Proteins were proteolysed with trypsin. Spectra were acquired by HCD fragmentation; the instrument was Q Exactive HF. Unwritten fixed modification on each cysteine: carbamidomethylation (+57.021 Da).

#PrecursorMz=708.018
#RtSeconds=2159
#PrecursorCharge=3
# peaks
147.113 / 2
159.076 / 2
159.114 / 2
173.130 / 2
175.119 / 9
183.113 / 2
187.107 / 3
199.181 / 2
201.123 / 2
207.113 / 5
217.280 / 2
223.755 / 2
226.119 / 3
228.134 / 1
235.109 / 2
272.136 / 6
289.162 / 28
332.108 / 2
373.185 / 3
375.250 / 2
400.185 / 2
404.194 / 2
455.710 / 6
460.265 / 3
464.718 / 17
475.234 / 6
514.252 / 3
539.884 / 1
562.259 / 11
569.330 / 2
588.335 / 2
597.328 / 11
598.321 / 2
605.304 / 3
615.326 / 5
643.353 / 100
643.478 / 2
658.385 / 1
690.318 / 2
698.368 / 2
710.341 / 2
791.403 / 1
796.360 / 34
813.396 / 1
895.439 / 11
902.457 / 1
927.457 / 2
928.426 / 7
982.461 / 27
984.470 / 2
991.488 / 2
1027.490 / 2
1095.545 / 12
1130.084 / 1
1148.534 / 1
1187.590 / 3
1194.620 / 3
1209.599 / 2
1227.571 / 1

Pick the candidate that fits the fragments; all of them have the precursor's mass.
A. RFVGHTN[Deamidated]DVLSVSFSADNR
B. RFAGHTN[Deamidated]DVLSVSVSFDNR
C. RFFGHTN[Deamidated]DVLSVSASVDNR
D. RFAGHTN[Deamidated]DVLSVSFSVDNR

RFVGHTN[Deamidated]DVLSVSFSADNR, labeled A.

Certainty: 98%
Fragment assignments:
m/z 175.119: y1
m/z 289.162: y2
m/z 404.194: y3
m/z 475.234: y4
m/z 562.259: y5
m/z 796.360: y7
m/z 895.439: y8
m/z 982.461: y9
m/z 1095.545: y10
m/z 1194.620: y11
m/z 460.265: b4
m/z 597.328: b5
m/z 698.368: b6
m/z 813.396: b7
m/z 928.426: b8
m/z 464.718: b8(2+)
m/z 1027.490: b9
m/z 514.252: b9(2+)
m/z 272.136: y2-17
m/z 455.710: b8-18(2+)
m/z 1209.599: b11-18
m/z 605.304: b11-18(2+)
m/z 375.250: a3
m/z 569.330: a5
m/z 159.076: int SA
m/z 159.114: int SV-28
m/z 173.130: int LS-28
m/z 183.113: int LS-18
m/z 187.107: int SV
m/z 201.123: int LS
m/z 207.113: int SF-28
m/z 235.109: int SF
m/z 332.108: int TN[Deamidated]D